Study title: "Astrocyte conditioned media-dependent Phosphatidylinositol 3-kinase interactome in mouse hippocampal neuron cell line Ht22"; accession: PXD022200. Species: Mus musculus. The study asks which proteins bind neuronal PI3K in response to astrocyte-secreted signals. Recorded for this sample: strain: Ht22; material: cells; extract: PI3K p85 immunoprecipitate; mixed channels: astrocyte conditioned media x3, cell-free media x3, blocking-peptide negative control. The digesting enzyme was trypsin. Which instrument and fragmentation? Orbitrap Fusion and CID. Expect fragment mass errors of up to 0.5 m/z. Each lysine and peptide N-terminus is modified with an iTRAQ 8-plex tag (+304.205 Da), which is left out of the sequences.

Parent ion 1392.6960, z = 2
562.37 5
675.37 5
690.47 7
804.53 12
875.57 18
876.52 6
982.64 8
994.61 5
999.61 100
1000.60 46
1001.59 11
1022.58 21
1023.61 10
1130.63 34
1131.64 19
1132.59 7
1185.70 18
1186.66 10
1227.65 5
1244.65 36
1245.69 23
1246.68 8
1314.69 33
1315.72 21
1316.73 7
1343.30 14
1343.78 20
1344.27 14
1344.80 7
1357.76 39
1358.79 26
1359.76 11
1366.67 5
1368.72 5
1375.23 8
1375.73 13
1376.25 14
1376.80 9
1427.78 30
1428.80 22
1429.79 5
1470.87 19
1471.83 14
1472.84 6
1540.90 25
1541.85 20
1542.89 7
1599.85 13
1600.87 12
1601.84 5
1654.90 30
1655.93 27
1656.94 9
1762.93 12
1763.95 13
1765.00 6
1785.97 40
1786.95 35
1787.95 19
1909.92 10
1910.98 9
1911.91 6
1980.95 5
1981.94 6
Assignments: y5+ at 675.37, y8+ +PNL at 999.61, y9+ +M at 1130.63, y10+ +N at 1244.65, y11+ +L at 1357.76, y12+ +I at 1470.87, y13+ +E at 1599.85, y14+ +Y at 1762.93, y15+ +F at 1909.92, y16+ +A at 1980.95, b2+ +EQ at 562.37, b3+ +Q at 690.47, b4+ +N at 804.53, b5+ +A at 875.57, b6+ +F at 1022.58, b7+ +Y at 1185.70, b8+ +E at 1314.69, b9+ +I at 1427.78, b10+ +L at 1540.90, b11+ +N at 1654.90, b12+ +M at 1785.97, y10-NH3+ at 1227.65, a6+ at 994.61, b5+ isotope at 876.52, y8+ isotope at 1000.60, b6+ isotope at 1023.61, y9+ isotope at 1131.64, b7+ isotope at 1186.66, y10+ isotope at 1245.69, b8+ isotope at 1315.72, y11+ isotope at 1358.79, b9+ isotope at 1428.80, y12+ isotope at 1471.83, b10+ isotope at 1541.85, y13+ isotope at 1600.87, b11+ isotope at 1655.93, y14+ isotope at 1763.95, b12+ isotope at 1786.95, y15+ isotope at 1910.98, y16+ isotope at 1981.94
Top candidate: EQQNAFYEILNMPNLNEEQR (prob. 90%)
Molecular formula: C113[13C]7H186N33[15N]O40S
Precursor error: +10.2 ppm
From protein: Immunoglobulin G-binding protein A (spa, P38507)
Residues the ladder does not order: E1-Q2, P13-L15, N16-R20